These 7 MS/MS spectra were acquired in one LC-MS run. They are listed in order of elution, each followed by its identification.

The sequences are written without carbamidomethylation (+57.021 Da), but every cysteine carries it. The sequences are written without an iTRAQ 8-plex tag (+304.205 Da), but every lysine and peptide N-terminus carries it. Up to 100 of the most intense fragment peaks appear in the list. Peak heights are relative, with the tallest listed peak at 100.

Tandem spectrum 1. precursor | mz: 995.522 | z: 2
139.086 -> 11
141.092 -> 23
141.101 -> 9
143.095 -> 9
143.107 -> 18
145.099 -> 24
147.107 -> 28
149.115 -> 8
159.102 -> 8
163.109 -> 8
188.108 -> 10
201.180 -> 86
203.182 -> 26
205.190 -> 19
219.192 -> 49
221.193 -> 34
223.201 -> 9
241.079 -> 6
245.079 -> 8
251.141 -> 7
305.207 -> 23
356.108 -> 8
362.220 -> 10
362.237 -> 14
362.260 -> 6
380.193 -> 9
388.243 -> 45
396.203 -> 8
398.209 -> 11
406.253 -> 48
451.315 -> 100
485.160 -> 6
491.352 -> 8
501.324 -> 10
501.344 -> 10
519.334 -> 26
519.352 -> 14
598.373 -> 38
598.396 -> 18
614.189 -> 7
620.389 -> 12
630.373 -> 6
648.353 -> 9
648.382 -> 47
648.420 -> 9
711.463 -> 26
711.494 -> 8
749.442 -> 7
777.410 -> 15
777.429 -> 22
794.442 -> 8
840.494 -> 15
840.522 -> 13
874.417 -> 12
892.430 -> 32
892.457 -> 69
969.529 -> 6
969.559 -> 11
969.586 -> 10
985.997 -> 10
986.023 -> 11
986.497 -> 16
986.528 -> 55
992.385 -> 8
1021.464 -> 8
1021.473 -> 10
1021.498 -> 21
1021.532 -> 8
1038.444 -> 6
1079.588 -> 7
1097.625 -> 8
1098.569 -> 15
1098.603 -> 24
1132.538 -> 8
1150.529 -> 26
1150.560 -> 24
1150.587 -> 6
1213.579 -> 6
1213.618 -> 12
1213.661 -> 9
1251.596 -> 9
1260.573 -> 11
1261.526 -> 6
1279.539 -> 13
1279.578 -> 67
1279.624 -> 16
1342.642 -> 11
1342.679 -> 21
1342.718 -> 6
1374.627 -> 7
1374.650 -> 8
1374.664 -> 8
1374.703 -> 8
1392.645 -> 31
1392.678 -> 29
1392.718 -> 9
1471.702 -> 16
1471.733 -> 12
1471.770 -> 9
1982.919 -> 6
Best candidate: TLEEDEEELFK
Probability correct: 0.99
Modifications: only the fixed ones
Chemical formula: C74[13C]14H140N18[15N]2O31
Share of listed intensity explained: 40%
From protein: Ran-specific GTPase-activating protein (Ranbp1, P34022)
Assignments: y1 451.315, y2 598.396, y3 711.463, y4 840.522, y5 969.559, y6 1098.603, y7 1213.618, y8 1342.679, y9 1471.702, b1 406.253, b2 519.352, b3 648.382, b4 777.429, b5 892.457, b6 1021.498, b7 1150.529, b8 1279.578, b9 1392.678, b2-H2O 501.324, b3-H2O 630.373, b7-H2O 1132.538, b9-H2O 1374.664, a2 491.352, a3 620.389, a8 1251.596, precursor-H2O^2 986.528

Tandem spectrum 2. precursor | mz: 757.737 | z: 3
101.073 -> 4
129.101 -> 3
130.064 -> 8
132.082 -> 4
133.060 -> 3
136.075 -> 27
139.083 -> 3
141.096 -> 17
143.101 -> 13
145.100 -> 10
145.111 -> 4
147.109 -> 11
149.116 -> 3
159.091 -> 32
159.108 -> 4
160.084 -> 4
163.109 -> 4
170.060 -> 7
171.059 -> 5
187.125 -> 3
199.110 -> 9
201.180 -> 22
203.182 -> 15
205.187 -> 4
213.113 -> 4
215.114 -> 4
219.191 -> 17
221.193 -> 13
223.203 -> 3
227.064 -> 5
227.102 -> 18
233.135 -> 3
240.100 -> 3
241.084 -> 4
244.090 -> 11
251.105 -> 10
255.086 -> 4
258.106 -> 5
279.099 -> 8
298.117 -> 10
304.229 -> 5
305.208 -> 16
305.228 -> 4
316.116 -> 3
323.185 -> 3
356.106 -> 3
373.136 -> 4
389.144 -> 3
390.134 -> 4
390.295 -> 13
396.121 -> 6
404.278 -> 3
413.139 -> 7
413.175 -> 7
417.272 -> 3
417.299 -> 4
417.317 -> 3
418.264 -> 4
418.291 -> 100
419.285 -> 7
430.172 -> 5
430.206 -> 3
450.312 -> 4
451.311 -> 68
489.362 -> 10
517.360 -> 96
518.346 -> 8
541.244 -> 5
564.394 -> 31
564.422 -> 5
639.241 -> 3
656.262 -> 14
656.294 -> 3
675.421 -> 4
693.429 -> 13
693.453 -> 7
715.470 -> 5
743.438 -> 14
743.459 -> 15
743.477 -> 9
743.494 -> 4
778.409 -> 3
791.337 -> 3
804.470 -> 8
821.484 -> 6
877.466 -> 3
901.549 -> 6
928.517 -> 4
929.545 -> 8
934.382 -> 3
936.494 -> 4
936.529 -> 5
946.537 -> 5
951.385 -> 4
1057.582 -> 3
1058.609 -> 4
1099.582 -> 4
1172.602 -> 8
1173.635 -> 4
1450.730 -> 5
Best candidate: IVPEWQDYDQEIK
Probability correct: 0.99
Modifications: only the fixed ones
Chemical formula: C90[13C]14H159N23[15N]2O31
Share of listed intensity explained: 55%
From protein: UDP-glucose:glycoprotein glucosyltransferase 1 (Uggt1, Q6P5E4)
Assignments: y1 451.311, y2 564.394, y3 693.453, y4 821.484, y5 936.529, y6 1099.582, b1 418.291, b2 517.360, b4 743.459, b5 929.545, b6 1057.582, b7 1172.602, b9 1450.730, y3-H2O 675.421, y4-NH3 804.470, a1 390.295, a2 489.362, int(PE) 227.102, int(QD) 244.090, int(QE) 258.106, int(PEW) 413.175, int(PEWQD) 656.262, imm. Y 136.075, imm. W 159.091, intact tag 305.208

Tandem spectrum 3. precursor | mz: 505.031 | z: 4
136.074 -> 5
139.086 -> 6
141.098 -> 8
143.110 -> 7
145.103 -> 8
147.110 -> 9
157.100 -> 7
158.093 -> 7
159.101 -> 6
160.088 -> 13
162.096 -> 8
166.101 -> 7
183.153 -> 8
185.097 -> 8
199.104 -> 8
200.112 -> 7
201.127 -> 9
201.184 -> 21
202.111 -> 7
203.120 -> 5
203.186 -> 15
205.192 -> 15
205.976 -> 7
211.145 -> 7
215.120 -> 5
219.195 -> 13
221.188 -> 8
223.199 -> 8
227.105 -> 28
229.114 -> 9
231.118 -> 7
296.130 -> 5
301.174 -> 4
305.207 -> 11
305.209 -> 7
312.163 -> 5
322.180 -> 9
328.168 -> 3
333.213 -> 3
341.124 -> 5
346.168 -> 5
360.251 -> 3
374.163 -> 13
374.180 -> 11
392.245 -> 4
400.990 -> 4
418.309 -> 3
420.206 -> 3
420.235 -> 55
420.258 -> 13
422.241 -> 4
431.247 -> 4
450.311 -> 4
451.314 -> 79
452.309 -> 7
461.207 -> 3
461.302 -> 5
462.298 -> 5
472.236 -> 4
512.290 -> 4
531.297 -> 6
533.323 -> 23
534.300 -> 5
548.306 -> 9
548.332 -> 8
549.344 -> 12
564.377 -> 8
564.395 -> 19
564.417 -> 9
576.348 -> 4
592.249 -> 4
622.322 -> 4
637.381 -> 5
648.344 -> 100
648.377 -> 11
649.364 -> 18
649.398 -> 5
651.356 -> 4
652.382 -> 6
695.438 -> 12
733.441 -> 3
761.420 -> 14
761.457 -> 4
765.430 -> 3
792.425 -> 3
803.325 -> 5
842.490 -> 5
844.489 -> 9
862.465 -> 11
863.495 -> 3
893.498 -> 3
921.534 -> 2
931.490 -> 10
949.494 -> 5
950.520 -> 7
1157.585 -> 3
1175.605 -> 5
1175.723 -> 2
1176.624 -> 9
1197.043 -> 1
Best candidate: DIDITSPEFMIK
Probability correct: 0.99
Modifications: only the fixed ones
Chemical formula: C77[13C]14H149N19[15N]2O27S
Share of listed intensity explained: 37%
From protein: AHNAK nucleoprotein (Ahnak, E9Q616)
Assignments: y1 451.314, y2 564.395, y3 695.438, y4 842.490, b1 420.235, b2 533.323, b3 648.344, b4 761.420, b5 862.465, b6 949.494, b8 1175.605, b6-H2O 931.490, b8-H2O 1157.585, a1 392.245, intact tag 305.209

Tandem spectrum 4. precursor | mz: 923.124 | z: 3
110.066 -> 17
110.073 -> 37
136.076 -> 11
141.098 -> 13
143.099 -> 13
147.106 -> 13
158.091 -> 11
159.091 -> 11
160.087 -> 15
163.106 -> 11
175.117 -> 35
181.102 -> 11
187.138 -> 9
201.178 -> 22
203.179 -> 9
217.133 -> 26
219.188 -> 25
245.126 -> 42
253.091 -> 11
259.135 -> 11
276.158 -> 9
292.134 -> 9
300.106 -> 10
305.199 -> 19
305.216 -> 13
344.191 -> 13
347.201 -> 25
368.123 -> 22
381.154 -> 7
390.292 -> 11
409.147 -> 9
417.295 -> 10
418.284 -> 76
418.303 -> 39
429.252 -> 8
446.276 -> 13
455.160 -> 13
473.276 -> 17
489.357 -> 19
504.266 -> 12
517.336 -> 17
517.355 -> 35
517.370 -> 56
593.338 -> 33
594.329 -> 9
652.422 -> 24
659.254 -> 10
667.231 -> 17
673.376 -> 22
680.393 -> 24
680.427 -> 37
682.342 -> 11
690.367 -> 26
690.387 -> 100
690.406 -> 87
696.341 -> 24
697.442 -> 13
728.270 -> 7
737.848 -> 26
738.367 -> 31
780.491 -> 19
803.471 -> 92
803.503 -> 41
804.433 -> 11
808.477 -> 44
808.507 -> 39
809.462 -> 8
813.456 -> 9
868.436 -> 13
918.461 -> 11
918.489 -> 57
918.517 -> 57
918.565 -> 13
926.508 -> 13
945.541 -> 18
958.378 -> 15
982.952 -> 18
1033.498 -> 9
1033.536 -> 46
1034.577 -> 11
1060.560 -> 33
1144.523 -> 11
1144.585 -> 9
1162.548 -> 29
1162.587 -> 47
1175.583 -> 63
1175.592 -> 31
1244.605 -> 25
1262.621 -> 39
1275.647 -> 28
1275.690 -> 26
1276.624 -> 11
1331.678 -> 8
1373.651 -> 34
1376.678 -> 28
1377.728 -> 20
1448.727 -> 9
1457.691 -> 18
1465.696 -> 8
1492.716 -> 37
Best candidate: LVYQHDDSETIEDDIPFVATR
Probability correct: 0.99
Modifications: only the fixed ones
Chemical formula: C115[13C]7H187N30[15N]O42
Share of listed intensity explained: 51%
From protein: Chondroitin sulfate proteoglycan 4 (Cspg4, Q8VHY0)
Assignments: y1 175.117, y3 347.201, y4 446.276, y5 593.338, y6 690.387, y7 803.471, y8 918.517, y9 1033.536, y10 1162.587, y11 1275.647, y12 1376.678, b1 418.303, b2 517.370, b3 680.427, b4 808.477, b5 945.541, b5^2 473.276, b6 1060.560, b7 1175.592, b8 1262.621, b9^2 696.341, b10 1492.716, b14^2 982.952, y1-NH3 158.091, y2-NH3 259.135, y4-NH3 429.252, y6-NH3 673.376, y10-H2O 1144.585, b8-H2O 1244.605, b9-H2O 1373.651, b10-H2O^2 737.848, a3 652.422, a4 780.491, int(PF-CO) 217.133, int(PF) 245.126, int(HD) 253.091, imm. H 110.073, imm. Y 136.076

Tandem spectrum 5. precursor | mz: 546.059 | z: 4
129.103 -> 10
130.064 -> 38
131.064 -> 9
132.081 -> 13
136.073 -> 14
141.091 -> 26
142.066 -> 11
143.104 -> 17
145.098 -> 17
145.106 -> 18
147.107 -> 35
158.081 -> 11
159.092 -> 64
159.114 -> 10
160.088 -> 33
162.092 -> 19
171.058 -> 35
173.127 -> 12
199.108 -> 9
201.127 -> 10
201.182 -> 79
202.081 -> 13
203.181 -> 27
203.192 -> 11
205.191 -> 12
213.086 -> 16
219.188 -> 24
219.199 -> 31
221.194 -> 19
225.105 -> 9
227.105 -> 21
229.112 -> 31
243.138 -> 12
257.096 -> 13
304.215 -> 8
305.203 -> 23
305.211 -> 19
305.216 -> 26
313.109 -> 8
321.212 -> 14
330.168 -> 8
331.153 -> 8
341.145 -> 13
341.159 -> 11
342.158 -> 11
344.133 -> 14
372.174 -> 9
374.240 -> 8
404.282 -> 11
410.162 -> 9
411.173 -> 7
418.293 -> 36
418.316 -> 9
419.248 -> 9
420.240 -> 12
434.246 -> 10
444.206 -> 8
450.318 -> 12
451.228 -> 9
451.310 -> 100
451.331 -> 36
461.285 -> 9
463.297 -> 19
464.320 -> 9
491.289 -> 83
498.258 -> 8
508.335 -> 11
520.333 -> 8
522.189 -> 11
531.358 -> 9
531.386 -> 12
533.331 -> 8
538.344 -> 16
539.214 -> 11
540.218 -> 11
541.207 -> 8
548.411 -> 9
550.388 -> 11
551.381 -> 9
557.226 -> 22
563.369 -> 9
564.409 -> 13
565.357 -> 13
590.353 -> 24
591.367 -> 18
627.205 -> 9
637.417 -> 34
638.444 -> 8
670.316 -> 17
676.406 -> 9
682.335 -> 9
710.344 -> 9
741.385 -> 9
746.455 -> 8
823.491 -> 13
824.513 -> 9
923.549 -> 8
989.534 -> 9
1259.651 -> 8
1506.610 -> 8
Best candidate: WVPENSEIVWSVK
Probability correct: 0.99
Modifications: only the fixed ones
Chemical formula: C88[13C]14H157N23[15N]2O27
Share of listed intensity explained: 23%
From protein: AP-1 complex subunit mu-1 (Ap1m1, P35585)
Assignments: y1 451.310, y2 550.388, y3 637.417, y4 823.491, b1 491.289, b2 590.353, b8 1259.651, a1 463.297, int(PEN) 341.145, int(NSEI) 444.206, imm. W 159.092, intact tag 305.211

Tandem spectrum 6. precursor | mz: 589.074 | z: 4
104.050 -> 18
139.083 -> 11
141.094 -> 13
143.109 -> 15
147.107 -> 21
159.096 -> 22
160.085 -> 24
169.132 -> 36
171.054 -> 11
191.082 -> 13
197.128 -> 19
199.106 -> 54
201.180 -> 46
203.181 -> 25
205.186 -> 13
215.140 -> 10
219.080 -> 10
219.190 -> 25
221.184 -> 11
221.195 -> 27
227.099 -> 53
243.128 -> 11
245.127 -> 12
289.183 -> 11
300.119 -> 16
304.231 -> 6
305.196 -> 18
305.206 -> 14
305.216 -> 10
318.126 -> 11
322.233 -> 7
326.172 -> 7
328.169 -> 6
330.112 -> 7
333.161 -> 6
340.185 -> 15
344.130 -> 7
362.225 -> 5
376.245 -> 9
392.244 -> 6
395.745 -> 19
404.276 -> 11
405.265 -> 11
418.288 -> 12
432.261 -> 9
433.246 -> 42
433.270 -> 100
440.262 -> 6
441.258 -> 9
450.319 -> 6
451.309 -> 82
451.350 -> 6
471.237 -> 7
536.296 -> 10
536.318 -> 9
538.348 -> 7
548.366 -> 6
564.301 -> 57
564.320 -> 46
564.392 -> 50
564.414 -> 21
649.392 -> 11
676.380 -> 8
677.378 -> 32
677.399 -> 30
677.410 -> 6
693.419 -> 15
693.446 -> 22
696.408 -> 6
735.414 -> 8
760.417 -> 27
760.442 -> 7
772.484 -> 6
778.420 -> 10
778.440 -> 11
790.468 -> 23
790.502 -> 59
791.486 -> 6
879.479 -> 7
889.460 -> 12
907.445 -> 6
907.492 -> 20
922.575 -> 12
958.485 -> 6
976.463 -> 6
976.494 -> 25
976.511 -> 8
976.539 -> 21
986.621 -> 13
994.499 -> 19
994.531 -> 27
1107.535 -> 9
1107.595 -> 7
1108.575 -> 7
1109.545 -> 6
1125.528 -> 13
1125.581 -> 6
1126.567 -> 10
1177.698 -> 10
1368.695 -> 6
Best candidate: QMLTESMLEPVPELK
Probability correct: 0.99
Modifications: only the fixed ones
Chemical formula: C90[13C]14H177N23[15N]2O31S2
Share of listed intensity explained: 30%
Assignments: y2 564.392, y3 693.446, y4 790.502, y4^2 395.745, y6 986.621, b1 433.270, b2 564.320, b3 677.399, b4 778.440, b5 907.492, b6 994.531, y4-H2O 772.484, b4-H2O 760.442, b5-H2O 889.460, b6-H2O 976.511, b7-H2O 1107.535, a2 536.318, a3 649.392, int(EPV) 326.172, int(LEP) 340.185, imm. M 104.050, intact tag 305.216

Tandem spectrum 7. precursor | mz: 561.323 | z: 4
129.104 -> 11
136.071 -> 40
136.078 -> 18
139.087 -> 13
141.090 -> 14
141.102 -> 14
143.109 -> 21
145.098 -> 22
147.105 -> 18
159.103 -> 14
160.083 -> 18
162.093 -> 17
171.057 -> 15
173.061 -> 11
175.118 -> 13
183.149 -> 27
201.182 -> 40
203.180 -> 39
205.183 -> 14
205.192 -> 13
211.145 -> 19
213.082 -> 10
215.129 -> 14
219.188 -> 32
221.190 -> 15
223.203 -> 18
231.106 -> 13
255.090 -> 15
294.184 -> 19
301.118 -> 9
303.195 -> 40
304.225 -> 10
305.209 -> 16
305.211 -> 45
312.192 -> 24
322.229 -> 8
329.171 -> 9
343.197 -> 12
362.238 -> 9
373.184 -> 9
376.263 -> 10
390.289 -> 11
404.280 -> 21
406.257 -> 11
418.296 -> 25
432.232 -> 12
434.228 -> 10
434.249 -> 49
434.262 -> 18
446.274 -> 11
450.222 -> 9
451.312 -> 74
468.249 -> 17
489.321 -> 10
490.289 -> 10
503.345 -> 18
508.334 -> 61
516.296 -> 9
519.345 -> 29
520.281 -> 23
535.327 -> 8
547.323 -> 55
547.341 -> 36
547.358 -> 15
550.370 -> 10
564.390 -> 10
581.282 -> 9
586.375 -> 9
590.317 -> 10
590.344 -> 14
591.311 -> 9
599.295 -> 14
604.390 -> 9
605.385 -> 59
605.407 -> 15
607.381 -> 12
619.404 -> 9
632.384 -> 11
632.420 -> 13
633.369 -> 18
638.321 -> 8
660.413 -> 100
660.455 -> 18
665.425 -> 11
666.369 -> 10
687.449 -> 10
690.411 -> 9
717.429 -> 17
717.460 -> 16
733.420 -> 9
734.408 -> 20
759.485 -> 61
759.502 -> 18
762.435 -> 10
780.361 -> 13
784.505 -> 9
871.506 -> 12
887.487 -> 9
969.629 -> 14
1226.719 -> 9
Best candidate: ELLVPLTSSMYVPGK
Probability correct: 0.99
Modifications: only the fixed ones
Chemical formula: C89[13C]14H172N22[15N]2O28S
Share of listed intensity explained: 32%
From protein: Prefoldin subunit 5 (Pfdn5, Q9WU28)
Assignments: y1 451.312, y2 508.334, y3 605.385, y3^2 303.195, y5^2 434.262, b1 434.249, b2 547.341, b3 660.413, b4 759.485, b6 969.629, b9-H2O 1226.719, a1 406.257, a2 519.345, a3 632.420, imm. Y 136.078, intact tag 305.209

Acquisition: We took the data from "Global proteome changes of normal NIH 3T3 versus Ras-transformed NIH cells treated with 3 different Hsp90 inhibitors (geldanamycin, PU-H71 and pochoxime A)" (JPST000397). organism=Mus musculus. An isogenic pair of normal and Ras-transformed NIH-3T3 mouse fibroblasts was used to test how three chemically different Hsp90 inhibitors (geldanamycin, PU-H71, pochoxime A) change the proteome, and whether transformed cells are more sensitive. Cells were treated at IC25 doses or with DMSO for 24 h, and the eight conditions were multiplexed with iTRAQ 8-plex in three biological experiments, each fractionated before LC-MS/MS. Digestion of the proteins employed trypsin. Mass spectrometer: TripleTOF 5600.